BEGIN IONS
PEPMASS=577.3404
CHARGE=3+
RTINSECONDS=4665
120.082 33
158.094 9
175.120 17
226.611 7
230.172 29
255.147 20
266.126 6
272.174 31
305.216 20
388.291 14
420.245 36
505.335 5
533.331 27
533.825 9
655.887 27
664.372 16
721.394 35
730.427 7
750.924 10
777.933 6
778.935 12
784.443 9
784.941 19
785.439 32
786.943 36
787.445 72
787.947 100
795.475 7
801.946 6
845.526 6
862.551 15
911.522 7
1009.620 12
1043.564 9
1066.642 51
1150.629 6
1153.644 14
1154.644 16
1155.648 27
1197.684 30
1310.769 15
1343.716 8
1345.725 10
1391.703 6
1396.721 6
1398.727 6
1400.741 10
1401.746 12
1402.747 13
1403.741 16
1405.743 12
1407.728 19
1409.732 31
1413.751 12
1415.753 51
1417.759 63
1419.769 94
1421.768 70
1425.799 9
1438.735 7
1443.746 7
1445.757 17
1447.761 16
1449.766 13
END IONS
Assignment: (tmtpro)-DLMGFGTK(tmtpro)PR (firm)
Formula: C65[13C]14H130N16[15N]4O20S; Error: +8.8 ppm; Share of listed intensity explained: 30%; Backbone bonds with an ion: 7 of 9; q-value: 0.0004; Protein's organism: Mus musculus; Observed mass: 1728.999 Da
Peak annotations: y1 +R = 175.120 | y2 +P = 272.174 | y5 +GTK(tmtpro) = 862.551 | y6 +F = 1009.620 | y7 +G = 1066.642 | y7^2+ = 533.825 | y8 +M = 1197.684 | y9 +L = 1310.769 | y9^2+ = 655.887 | b1 +(tmtpro)-D = 420.245 | b2 +L = 533.331 | b3 +M = 664.372 | b4 +G = 721.394 | y1-NH3 = 158.094 | y2-NH3 = 255.147 | y5-NH3 = 845.526 | a2 = 505.335 | immonium F = 120.082 | cleaved tag = 305.216

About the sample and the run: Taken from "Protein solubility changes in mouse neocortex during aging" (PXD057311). Taxonomy: Mus musculus. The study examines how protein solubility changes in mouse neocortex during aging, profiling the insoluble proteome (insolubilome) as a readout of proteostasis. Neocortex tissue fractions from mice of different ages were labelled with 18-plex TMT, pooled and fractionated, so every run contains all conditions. The sample: run type: fraction series; material: neocortex; fraction: basic pH fraction 30. The sample was digested using trypsin. Instrument used: Orbitrap Exploris 480. Fragmentation used: HCD.